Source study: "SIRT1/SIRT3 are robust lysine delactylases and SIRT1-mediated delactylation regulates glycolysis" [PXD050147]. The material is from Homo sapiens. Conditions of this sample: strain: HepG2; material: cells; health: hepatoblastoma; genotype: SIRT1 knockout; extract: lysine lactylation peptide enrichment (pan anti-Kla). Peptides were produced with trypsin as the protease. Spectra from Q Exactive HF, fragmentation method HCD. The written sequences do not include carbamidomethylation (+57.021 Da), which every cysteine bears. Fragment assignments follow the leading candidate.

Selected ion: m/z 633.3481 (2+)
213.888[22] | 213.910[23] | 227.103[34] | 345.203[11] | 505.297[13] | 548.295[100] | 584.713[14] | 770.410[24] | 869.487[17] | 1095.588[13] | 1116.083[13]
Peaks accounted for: internal PE at 227.103, y4 at 505.297, y9^2 at 548.295, y6 at 770.410, y7 at 869.487, y9 at 1095.588
Proposed sequence: GLPEVHQSK[Lactyl]AK
Posterior probability: 0.35
Precursor neutral mass: 1264.682 Da